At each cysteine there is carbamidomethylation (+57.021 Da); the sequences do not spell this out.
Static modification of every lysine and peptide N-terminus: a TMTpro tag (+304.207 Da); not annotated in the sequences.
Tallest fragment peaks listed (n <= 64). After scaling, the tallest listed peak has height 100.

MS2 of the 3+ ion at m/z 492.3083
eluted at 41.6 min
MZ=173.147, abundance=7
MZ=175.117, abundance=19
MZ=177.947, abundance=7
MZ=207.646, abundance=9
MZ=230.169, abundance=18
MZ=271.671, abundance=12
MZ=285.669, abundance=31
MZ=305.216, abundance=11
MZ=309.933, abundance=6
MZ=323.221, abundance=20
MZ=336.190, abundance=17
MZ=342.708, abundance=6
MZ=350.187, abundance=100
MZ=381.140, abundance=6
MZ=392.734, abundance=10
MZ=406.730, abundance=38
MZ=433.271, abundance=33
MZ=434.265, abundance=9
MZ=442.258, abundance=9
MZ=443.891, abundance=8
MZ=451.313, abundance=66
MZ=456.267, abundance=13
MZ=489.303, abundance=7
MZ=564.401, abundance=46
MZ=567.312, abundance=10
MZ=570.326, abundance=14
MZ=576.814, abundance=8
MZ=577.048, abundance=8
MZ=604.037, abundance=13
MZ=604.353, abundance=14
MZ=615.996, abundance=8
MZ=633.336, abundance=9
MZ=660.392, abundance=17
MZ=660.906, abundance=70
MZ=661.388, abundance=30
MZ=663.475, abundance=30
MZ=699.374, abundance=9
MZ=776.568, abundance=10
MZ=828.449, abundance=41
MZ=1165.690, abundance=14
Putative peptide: QHEIVLK
Conf.: 98%
Modified residues: only the fixed ones
Formula: C55[13C]14H117N13[15N]4O17
Precursor error: -9.1 ppm
Explained intensity: 48%
Bonds covered: 6 of 6
Source protein: Nuclear pore complex protein Nup133 (NUP133, Q8WUM0)
Order not shown by the fragments: none
What each peak is: 285.669 -> b2²⁺; 350.187 -> b3²⁺; 406.730 -> b4²⁺; 433.271 -> b1; 451.313 -> y1; 456.267 -> b5²⁺; 564.401 -> y2; 570.326 -> b2; 663.475 -> y3; 699.374 -> b3; 776.568 -> y4

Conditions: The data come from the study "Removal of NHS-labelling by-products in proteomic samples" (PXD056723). The study covers Homo sapiens and Bos taurus. The sample: strain: Expi293; material: cell line tryptic peptides; treatment: Tris quench. Enzyme used for proteolysis: trypsin. Mass spectrometer: Orbitrap Ascend. Fragmentation method: HCD.